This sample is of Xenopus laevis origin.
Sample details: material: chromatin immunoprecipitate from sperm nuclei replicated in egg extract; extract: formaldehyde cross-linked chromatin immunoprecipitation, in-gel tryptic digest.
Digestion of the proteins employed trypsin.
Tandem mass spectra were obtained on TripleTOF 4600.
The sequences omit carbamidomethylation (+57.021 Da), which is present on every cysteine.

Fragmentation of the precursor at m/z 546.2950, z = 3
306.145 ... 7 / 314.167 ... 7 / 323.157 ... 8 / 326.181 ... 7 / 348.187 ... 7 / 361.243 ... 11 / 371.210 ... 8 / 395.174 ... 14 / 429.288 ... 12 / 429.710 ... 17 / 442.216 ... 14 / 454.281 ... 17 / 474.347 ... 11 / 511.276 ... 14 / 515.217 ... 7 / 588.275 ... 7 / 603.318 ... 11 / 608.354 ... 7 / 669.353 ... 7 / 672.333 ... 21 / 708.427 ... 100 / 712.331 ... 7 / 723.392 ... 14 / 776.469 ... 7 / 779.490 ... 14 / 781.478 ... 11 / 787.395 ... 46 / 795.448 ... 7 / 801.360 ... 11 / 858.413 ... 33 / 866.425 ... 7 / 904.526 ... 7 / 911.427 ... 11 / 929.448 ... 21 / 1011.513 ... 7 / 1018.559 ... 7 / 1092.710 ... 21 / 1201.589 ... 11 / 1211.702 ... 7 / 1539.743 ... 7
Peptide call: KPDIM(ox)ADAAYAILTK, 90%
Formula: C73H121N17O23S | Calculated mass: 1635.8542 Da | Precursor mass error: +5.5 ppm | Share of listed intensity explained: 40% | Cleavages seen: 4 of 14 | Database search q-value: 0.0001 | Organism: Xenopus laevis | Stretches of unproven order: K1-A6, D7-A8, Y10-I12, L13-K15
Annotation:
306.145 ... 7 [int. AAY] / 314.167 ... 7 [none] / 323.157 ... 8 [none] / 326.181 ... 7 [none] / 348.187 ... 7 [none] / 361.243 ... 11 [y3] / 371.210 ... 8 [none] / 395.174 ... 14 [none] / 429.288 ... 12 [none] / 429.710 ... 17 [b8²⁺] / 442.216 ... 14 [none] / 454.281 ... 17 [none] / 474.347 ... 11 [none] / 511.276 ... 14 [none] / 515.217 ... 7 [none] / 588.275 ... 7 [none] / 603.318 ... 11 [none] / 608.354 ... 7 [none] / 669.353 ... 7 [none] / 672.333 ... 21 [b6] / 708.427 ... 100 [y6] / 712.331 ... 7 [none] / 723.392 ... 14 [none] / 776.469 ... 7 [none] / 779.490 ... 14 [none] / 781.478 ... 11 [none] / 787.395 ... 46 [none] / 795.448 ... 7 [none] / 801.360 ... 11 [none] / 858.413 ... 33 [b8] / 866.425 ... 7 [none] / 904.526 ... 7 [none] / 911.427 ... 11 [b9-H2O] / 929.448 ... 21 [b9] / 1011.513 ... 7 [none] / 1018.559 ... 7 [y10-H2O] / 1092.710 ... 21 [none] / 1201.589 ... 11 [none] / 1211.702 ... 7 [none] / 1539.743 ... 7 [none]